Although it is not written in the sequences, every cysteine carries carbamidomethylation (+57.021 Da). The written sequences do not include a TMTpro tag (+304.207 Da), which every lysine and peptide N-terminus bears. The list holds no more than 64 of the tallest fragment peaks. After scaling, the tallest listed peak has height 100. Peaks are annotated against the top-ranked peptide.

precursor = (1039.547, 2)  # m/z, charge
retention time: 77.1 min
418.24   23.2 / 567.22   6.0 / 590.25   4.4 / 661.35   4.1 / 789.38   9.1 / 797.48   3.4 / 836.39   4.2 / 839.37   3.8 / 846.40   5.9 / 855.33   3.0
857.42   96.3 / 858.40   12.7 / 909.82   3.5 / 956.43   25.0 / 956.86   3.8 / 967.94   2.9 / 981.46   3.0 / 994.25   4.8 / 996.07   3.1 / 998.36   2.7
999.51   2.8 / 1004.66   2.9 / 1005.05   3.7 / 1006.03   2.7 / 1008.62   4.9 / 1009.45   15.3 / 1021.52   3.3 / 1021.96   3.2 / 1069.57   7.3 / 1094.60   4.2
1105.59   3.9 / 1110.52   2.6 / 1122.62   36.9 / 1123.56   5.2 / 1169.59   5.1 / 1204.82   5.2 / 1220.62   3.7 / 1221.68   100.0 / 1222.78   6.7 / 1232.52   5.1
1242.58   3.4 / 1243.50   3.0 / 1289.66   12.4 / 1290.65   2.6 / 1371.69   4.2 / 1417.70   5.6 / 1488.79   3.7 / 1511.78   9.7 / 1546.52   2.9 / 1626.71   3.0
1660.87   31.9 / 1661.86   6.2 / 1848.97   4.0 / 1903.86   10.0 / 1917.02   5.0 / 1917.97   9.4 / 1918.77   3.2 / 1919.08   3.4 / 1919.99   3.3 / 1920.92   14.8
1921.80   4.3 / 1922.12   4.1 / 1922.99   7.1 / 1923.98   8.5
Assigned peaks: 418.24 (y4 or b1), 590.25 (y6), 661.35 (b3), 789.38 (b4), 839.37 (y9-H2O), 846.40 (b5), 857.42 (y9), 858.40 (y9 M+1), 956.43 (y10), 981.46 (a6), 1009.45 (b6), 1069.57 (y11), 1094.60 (a7), 1105.59 (b7-NH3), 1122.62 (b7), 1123.56 (b7 M+1), 1221.68 (b8), 1222.78 (b8 M+1), 1232.52 (y12), 1289.66 (y13), 1290.65 (y13 M+1), 1417.70 (y14), 1488.79 (b11), 1660.87 (y16 or b13), 1903.86 (b16)
Peptide call: LNEQGYIVPGLGDAGDR (secure, 99%)
Explained intensity: 71%
Cleavages seen: 8 of 16
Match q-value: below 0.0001
Organism: Streptomyces formicae
Observed mass: 2077.079 Da

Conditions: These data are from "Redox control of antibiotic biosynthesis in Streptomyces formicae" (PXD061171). The sample comes from Streptomyces formicae. Sample conditions: material: whole-cell biomass; medium: SFM agar; time: 5 days growth. The sample was digested using trypsin. Spectra from Orbitrap Eclipse, fragmentation method CID. Fragment m/z values are accurate only to about 0.5.